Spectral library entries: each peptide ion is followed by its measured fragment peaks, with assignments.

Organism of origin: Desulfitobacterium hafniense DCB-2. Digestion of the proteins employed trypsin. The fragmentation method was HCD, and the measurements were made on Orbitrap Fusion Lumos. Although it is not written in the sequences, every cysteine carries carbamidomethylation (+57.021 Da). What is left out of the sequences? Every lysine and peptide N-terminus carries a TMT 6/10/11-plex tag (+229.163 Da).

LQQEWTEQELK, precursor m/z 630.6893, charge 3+
101.072 6 Imm-Q
102.056 11 Imm-E
110.072 3
132.082 4
136.077 4
156.078 4
159.093 59 Imm-W
169.135 5
175.120 2
176.161 3
178.255 4
185.094 2
187.088 6
188.161 3
195.078 4
197.130 6
203.104 9 int(TE-CO)
212.105 5
213.089 6 int(TE-H2O)
230.116 4 int(QE-CO)
230.172 46 cleaved tag
231.100 9 int(TE)
240.100 20 int(QE-H2O)
241.084 12
248.183 2
253.099 3
258.111 11 int(QE)
268.168 4
270.126 3 int(WT-H2O)
277.088 2
288.137 2 int(WT)
300.192 3
310.106 2
315.262 11 a1
321.216 4
328.117 3
341.149 2 int(TEQ-H2O)
343.257 31 b1
352.117 6
359.159 3 int(TEQ)
359.252 2 y1-NH3
360.284 3
364.732 8 y4-H2O++
369.144 4
376.279 93 y1
385.246 2
420.765 4
443.322 5 a2
447.317 14
456.343 2
457.754 4
460.284 2
471.317 40 b2
488.344 10
489.364 73 y2
524.305 2
524.805 7
567.350 2
570.386 9
571.382 12 a3
572.329 4
576.361 7
581.348 3
599.377 40 b3
601.399 3
618.408 40 y3
641.424 5
663.393 13
690.404 2
698.345 4
700.425 26 a4
711.393 4 b4-NH3
728.420 100 b4
741.488 2
746.467 25 y4
769.483 10
776.479 4
785.442 5
829.469 2
840.472 4
840.522 5
842.502 2
857.500 6 y5-H2O
858.496 7
868.480 26
875.510 13 y5
886.500 18 a5
905.521 3
914.501 24 b5
959.530 3 y6-NH3
960.532 3 y6-NH3 13C
971.526 4
976.559 9 y6
987.554 5 a6
997.537 11 b6-H2O
1015.549 12 b6
1116.597 4 a7
1126.583 4 b7-H2O
1144.593 7 b7
1145.596 7 b7 13C
P(correct): 0.99

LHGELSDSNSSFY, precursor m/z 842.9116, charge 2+
110.072 7 Imm-H
120.082 64 Imm-F
136.077 10 Imm-Y
157.062 12 int(SS-H2O)
165.056 4
173.151 5
175.073 5 int(SS)
175.088 10
176.161 5
178.250 16
178.257 6
182.082 10 y1
184.073 5 int(SN-H2O)
185.057 4 int(SD-H2O)
186.154 6
187.073 5 int(GE)
188.161 7
195.089 6 int(HG)
201.125 4 int(LS)
202.084 12 int(SN)
203.068 12 int(SD)
207.114 20 int(SF-CO)
226.665 4
230.172 87 cleaved tag
235.110 5 int(SF)
240.662 12
253.095 5
254.079 8
255.175 4
258.126 6
269.173 14
271.105 5
272.089 7
273.214 10
301.210 11
306.122 4 int(HGE-H2O)
315.262 13 a1
319.697 18
323.101 4
324.132 7 int(HGE)
329.152 12 y2
333.695 69
341.111 7
343.257 38 b1
367.235 5
376.240 8
376.279 20
386.134 4
390.237 32
402.258 9
424.748 13 b6-H2O++
430.253 19
433.753 14 b6++
452.322 11 a2
480.317 38 b2
482.262 20 b7-H2O++
491.267 49 b7++
501.291 8
511.779 4
516.773 5
525.778 16 b8-H2O++
534.784 18 b8++
537.339 20 b3
539.343 17
544.333 4
560.290 6
616.319 67
626.317 4 b10-H2O++
638.387 24 a4
639.276 5
641.836 7
645.342 4
666.382 100 b4
667.402 7
729.403 19
751.471 15 a5
779.467 36 b5
798.424 11
816.435 16
838.504 4 a6
848.488 10 b6-H2O
866.498 14 b6
869.477 6
956.509 12
963.514 5 b7-H2O
981.526 43 b7
990.513 4
1018.510 12
1035.544 5
1040.566 5 a8
1050.549 12 b8-H2O
1068.556 4 b8
1069.596 11
1146.573 13
1182.601 11 b9
1281.640 4
1338.665 4 b11-H2O
1526.778 6
1527.768 8
1529.788 7
P(correct): 0.99

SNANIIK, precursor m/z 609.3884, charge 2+
100.113 2
110.072 22
120.082 4
136.077 2
144.082 2
155.127 3
158.093 3
173.151 7
175.120 7
175.158 4
176.161 7
178.248 4
178.254 22
186.089 5
186.154 7
188.161 12
188.167 2
202.084 2
221.162 2
230.172 100 cleaved tag
248.182 6
259.198 2
273.214 3
287.194 6
289.209 8 a1
305.163 3
317.205 17 b1
329.241 2
331.220 2
331.257 3
335.242 2
352.255 3
360.247 2
376.279 41 y1
386.263 2
387.164 2
399.164 2
403.254 6 a2
413.237 3 b2-H2O
422.263 3
429.264 2
430.289 2
431.248 16 b2
433.300 2
441.213 2
474.291 11 a3
489.364 21 y2
496.284 3
497.285 3
499.348 4
502.286 13 b3
519.314 2
520.333 4
536.306 2
537.283 4
571.307 2
587.348 2
587.684 4
588.019 2
588.335 9 a4
598.314 2 b4-H2O
600.387 2 precursor-H2O++
600.879 6 precursor-NH3++
602.448 7 y3
616.330 49 b4
623.373 2
643.402 2
647.432 2
701.419 15 a5
716.492 8 y4
728.422 2
729.414 25 b5
735.362 5
776.409 2
777.477 2
787.531 3 y5
801.964 2
802.460 2
802.962 5
806.399 2
814.451 3
814.504 3 a6
821.408 2
823.409 3
825.466 2 b6-NH3
842.499 10 b6
859.454 2
860.456 4
860.509 3
901.575 4 y6
988.604 5
1041.627 2
1042.622 3
1043.617 5
1046.626 2
1059.579 5
1059.644 11
1060.643 24
1062.587 4
1062.652 11
P(correct): 0.99

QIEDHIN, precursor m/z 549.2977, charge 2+
102.056 2 Imm-E
110.072 58 Imm-H
120.082 1
133.062 6 y1
136.077 6
156.078 1
158.094 1
173.151 1
175.120 3
178.254 6
191.116 2
199.073 1
199.109 1
223.157 2 int(HI-CO)
225.100 6 int(DH-CO)
227.068 2
229.120 2 y2-NH3
230.172 14 cleaved tag
236.068 3
243.148 5
244.151 5
246.147 3 y2
251.152 1 int(HI)
253.095 3 int(DH)
269.127 1
273.214 2
285.214 1
296.183 1
301.210 1
330.237 3 a1
358.232 15 b1
366.180 2 y3-NH3
376.279 7
382.138 2 int(EDH)
383.207 1 y3
384.248 2
386.262 1
403.725 5
412.730 25
417.723 3 b5-H2O++
426.728 19 b5++
430.215 3
437.206 1
441.267 2
443.321 1 a2
447.316 1
448.246 4
469.272 1
471.317 11 b2
472.255 1
473.332 3
475.347 1
486.292 7
516.339 3
519.317 2
531.285 2
531.314 3
543.294 1
547.311 3
572.366 2 a3
580.337 1
600.360 14 b3
611.311 3
617.387 2
627.407 1
643.403 5
656.379 1
687.384 2
697.375 1 b4-H2O
715.388 100 b4
725.316 2
785.423 1
816.398 3
824.452 6 a5
831.410 1
834.439 2 b5-H2O
852.448 11 b5
P(correct): 0.98

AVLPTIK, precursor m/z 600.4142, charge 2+
171.114 2 int(PT-CO)
173.150 2
175.157 1
176.161 3
178.249 1
178.256 1
181.098 3 int(PT-H2O)
186.154 2
188.161 5
199.109 3 int(PT)
218.151 1
219.148 1
222.158 1
230.171 56 cleaved tag
273.214 21 a1
284.199 1
294.183 4 int(LPT-H2O)
301.209 58 b1
312.194 3 int(LPT)
331.236 2
344.236 2 y4++
372.283 22 a2
376.278 34 y1
399.275 1
399.294 5
400.278 79 b2
458.300 1
469.373 2
485.368 11 a3
489.363 17 y2
513.363 56 b3
529.337 5
530.337 5
532.347 2
533.345 3
572.400 2 y3-H2O
578.400 2
590.411 10 y3
610.416 2 b4
642.423 1
643.434 2
667.437 2
669.454 4 y4-H2O
683.469 2 a5
687.465 100 y4
693.454 2 b5-H2O
711.465 10 b5
782.538 1 y5-H2O
796.554 3 a6
800.549 25 y5
806.539 2 b6-H2O
824.549 4 b6
842.561 2
899.618 11 y6
970.655 7
1023.682 1
1024.677 1
1041.694 17
1042.692 24
1045.700 11
P(correct): 0.99

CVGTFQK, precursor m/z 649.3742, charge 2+
100.097 2
110.072 2
120.081 5 Imm-F
136.077 2
155.119 2
155.127 2
156.124 2
173.150 11
175.120 2
176.161 4
176.167 2
178.251 10
186.154 12
188.161 6
205.056 1
221.161 2
224.141 7
229.168 2
230.171 100 cleaved tag
232.113 2
247.198 1
258.146 2 int(VGT)
273.214 5
288.136 1
299.193 3
301.209 4
313.245 2
315.261 4
332.194 3
333.191 2
343.257 4
362.208 28 a1
376.278 27 y1
387.205 1
390.203 42 b1
398.262 2
418.253 2
461.277 10 a2
465.277 2
471.316 3
473.308 2
473.331 17
486.326 2 y2-H2O
487.311 3 y2-NH3
489.272 10 b2
496.289 2
500.261 5
504.337 15 y2
508.775 2
536.314 2
537.326 2
546.294 14 b3
546.384 2
556.369 2
558.347 1
603.316 3
616.400 3
617.403 6
619.347 7 a4
629.331 4 b4-H2O
647.341 15 b4
651.369 1
651.406 10 y3
654.358 2
660.397 1
679.366 4
722.395 2
727.434 3
738.439 2
739.439 2
752.453 5 y4
765.415 3
766.415 6 a5
776.398 3 b5-H2O
793.409 3
794.411 9 b5
798.512 1
809.475 18 y5
811.437 3
826.500 2
844.420 2
882.565 2
894.474 3 a6
908.544 12 y6
922.470 7 b6
937.520 2
940.480 5
954.601 2
987.503 2
1068.575 8
1074.665 2
1075.669 3
1078.678 2
1079.596 2
1098.598 1
1122.598 1
1124.611 2
1125.600 5
1139.615 11
1142.622 36
P(correct): 0.99